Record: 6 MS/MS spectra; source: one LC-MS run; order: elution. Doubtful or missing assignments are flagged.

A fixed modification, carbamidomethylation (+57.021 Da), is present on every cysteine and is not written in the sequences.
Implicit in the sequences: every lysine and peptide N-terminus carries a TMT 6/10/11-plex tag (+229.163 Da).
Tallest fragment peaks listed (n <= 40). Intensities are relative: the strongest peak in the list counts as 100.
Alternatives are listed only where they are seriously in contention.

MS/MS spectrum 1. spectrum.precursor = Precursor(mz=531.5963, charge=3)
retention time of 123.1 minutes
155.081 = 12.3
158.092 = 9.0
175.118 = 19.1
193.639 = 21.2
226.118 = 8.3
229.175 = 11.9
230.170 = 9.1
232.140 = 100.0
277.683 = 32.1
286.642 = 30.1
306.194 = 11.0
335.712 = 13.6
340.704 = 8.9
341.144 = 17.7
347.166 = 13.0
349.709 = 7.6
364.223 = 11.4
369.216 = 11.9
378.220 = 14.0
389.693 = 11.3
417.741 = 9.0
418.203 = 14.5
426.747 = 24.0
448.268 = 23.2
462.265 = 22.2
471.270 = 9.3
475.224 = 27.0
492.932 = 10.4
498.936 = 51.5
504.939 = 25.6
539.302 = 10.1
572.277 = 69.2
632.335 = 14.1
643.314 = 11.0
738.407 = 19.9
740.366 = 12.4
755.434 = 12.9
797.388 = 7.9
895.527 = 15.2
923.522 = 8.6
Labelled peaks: 175.118: y1 +R | 232.140: y2 +G | 347.166: y3 +D | 418.203: y4 +A | 475.224: y5 +G | 572.277: y6 +P | 286.642: y6(2+) | 643.314: y7 +A | 740.366: y8 +P | 797.388: y9 +G | 193.639: b1(2+) +R | 158.092: y1-NH3 | 277.683: b3-H3PO4(2+) | 306.194: b4-H3PO4(2+) | 349.709: b5-H3PO4(2+) | 389.693: b5-H2O(2+) | 755.434: b6-H3PO4 | 378.220: b6-H3PO4(2+) | 426.747: b7-H3PO4(2+) | 923.522: b8-H3PO4 | 462.265: b8-H3PO4(2+) | 539.302: b10-H3PO4(2+) | 632.335: b12-H3PO4(2+) | 498.936: prec-H3PO4(3+) | 155.081: GP internal | 226.118: GPA internal | 341.144: PGAD internal | 230.170: whole tag
Peptide matches:
  RVS[Phospho]GSGPAPGADGR [98%]
Modifications: phosphorylation on S3
Molecular formula: C59[13C]4H107N21[15N]O24P
Bonds covered: 10 of 13

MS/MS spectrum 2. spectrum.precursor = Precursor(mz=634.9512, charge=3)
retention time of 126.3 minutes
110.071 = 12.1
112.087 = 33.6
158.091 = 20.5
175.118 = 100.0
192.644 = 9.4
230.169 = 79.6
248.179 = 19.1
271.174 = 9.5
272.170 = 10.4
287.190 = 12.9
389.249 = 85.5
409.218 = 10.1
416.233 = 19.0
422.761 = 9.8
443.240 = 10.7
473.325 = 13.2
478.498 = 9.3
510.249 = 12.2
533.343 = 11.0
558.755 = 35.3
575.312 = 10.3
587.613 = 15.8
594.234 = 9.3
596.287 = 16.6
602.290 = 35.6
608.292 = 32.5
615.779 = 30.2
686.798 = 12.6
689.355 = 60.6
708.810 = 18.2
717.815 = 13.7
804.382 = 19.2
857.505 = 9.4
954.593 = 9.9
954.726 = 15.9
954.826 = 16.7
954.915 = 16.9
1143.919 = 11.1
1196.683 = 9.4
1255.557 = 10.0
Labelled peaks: 175.118: y1 +R | 389.249: y3 +TI | 575.312: y5 +AD | 689.355: y6 +N | 804.382: y7 +D | 287.190: b1 +G | 416.233: b2 +E | 409.218: b6(2+) | 158.091: y1-NH3 | 271.174: y2-NH3 | 558.755: b9-H3PO4(2+) | 615.779: b10-H3PO4(2+) | 708.810: b12-H3PO4(2+) | 602.290: prec-H3PO4(3+) | 112.087: imm. R-NH3 | 230.169: whole tag
Peptide matches:
  GETSGRS[Phospho]DDNADTIR [80%]
  GETS[Phospho]GRSDDNADTIR [10%]
  GET[Phospho]SGRSDDNADTIR [10%]
Localization is not certain.

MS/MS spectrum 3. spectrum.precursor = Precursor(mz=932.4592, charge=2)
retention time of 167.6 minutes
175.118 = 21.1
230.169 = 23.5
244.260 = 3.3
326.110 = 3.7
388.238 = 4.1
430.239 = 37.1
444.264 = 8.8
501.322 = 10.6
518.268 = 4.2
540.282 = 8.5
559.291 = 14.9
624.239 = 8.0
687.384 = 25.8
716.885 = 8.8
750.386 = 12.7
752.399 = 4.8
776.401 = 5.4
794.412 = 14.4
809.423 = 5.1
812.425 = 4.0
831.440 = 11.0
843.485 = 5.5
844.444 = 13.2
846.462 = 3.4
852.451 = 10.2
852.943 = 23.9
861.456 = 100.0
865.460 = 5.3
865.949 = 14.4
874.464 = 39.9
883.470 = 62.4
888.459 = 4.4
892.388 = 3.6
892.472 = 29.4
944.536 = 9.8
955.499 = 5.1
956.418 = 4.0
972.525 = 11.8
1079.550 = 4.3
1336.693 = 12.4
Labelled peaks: 175.118: y1 +R | 430.239: y4 +PSA | 892.388: y8 | 388.238: b2 +SA | 501.322: b3 +L | 687.384: b5 +AD | 843.485: b6 +R | 972.525: b7 +E | 794.412: y8-H3PO4 | 1079.550: y10-H3PO4 | 540.282: y10-H3PO4(2+) | 955.499: b7-NH3 | 1336.693: b11-H3PO4 | 944.536: a7 | 883.470: prec-H3PO4(2+) | 230.169: whole tag
Peptide matches:
  SALADREPPTS[Phospho]PSAR [95%]
Modifications: phosphorylation on S11
Molecular formula: C72[13C]4H128N22[15N]O29P
Bonds covered: 7 of 14

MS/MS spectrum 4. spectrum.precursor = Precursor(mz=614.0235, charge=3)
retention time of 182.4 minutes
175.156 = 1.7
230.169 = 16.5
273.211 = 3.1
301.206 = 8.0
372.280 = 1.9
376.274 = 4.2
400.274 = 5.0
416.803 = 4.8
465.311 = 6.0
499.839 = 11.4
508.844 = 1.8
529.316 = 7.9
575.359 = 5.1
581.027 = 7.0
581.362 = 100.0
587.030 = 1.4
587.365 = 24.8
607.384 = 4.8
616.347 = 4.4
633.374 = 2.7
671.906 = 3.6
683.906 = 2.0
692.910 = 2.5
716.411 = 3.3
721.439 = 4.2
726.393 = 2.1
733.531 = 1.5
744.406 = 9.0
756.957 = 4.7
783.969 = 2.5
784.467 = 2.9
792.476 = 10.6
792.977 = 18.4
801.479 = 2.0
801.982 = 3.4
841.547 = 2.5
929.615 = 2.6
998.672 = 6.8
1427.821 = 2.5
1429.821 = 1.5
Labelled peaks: 376.274: y1 +K | 733.531: y2 +K | 416.803: y3(2+) +V | 301.206: b1 +A | 400.274: b2 +V | 529.316: b3 +E | 616.347: b4 +S | 744.406: b5 +Q | 998.672: y5-H3PO4 | 499.839: y5-H3PO4(2+) | 607.384: y7-H3PO4(2+) | 671.906: y8-H3PO4(2+) | 721.439: y9-H3PO4(2+) | 726.393: b5-H2O | 683.906: b9-H3PO4(2+) | 273.211: a1 | 372.280: a2 | 716.411: a5 | 581.362: prec-H3PO4(3+) | 230.169: whole tag
Peptide matches:
  AVESQPS[Phospho]VKK [99%]
Modifications: phosphorylation on S7
Molecular formula: C70[13C]12H142N16[15N]3O25P
Bonds covered: 8 of 9

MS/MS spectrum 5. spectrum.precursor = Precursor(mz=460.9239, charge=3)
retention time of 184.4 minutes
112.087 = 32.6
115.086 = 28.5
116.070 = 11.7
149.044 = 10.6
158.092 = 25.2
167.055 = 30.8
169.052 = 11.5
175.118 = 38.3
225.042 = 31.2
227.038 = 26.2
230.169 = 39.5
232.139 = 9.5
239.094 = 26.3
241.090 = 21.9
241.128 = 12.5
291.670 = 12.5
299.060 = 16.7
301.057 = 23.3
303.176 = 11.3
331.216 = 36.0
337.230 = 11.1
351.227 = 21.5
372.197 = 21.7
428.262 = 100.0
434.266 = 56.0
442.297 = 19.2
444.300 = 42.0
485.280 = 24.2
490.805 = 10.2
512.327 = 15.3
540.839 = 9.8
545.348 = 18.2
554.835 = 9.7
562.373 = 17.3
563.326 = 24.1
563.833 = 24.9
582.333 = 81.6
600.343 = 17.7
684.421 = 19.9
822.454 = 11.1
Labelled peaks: 175.118: y1 +R | 232.139: y2 +G | 303.176: y3 +A | 331.216: b1 +T | 444.300: b2 +L | 545.348: b3 +T | 351.227: b4(2+) +R | 158.092: y1-NH3 | 372.197: y4-H3PO4 | 485.280: y5-H3PO4 | 582.333: y6-H3PO4 | 291.670: y6-H3PO4(2+) | 684.421: b4-NH3 | 490.805: b7-H3PO4(2+) | 554.835: b9-H3PO4(2+) | 428.262: prec-H3PO4(3+) | 112.087: imm. R-NH3 | 230.169: whole tag
Peptide matches:
  TLTRPLS[Phospho]AGR [99%]
Modifications: phosphorylation on S7
Molecular formula: C53[13C]4H103N17[15N]O19P
Bonds covered: 7 of 9

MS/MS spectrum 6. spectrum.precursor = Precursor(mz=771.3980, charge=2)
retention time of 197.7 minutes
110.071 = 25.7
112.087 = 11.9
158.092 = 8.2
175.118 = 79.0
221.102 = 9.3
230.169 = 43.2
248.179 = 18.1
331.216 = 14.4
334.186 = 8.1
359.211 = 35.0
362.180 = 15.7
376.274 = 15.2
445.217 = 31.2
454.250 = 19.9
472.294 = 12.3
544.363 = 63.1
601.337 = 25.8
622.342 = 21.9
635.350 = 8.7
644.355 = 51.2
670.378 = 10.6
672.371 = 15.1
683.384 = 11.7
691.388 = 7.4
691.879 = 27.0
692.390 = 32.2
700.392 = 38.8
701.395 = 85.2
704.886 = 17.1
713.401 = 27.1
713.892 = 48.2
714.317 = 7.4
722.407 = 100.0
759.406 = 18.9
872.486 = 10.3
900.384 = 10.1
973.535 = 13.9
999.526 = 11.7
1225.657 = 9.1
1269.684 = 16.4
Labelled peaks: 175.118: y1 +R | 331.216: y2 +R | 359.211: b1 +E | 472.294: b2 +L | 601.337: b3 +E | 672.371: b4 +A | 759.406: b5 +S | 872.486: b6 +L | 973.535: b7 +T | 158.092: y1-NH3 | 1269.684: b10-H3PO4 | 635.350: b10-H3PO4(2+) | 722.407: prec-H3PO4(2+) | 112.087: imm. R-NH3 | 230.169: whole tag
Peptide matches:
  ELEASLTS[Phospho]ARR [90%]
  ELEASLT[Phospho]SARR [5%]
Localization is not certain.
Modifications: phosphorylation on S8
Molecular formula: C58[13C]4H110N18[15N]O24P
Bonds covered: 9 of 10

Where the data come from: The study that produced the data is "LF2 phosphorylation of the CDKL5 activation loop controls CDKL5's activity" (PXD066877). Organism: Chlamydomonas reinhardtii. Sample details: method: TMT 6-plex, Q Exactive Plus. Protease: trypsin. Fragmentation type: HCD.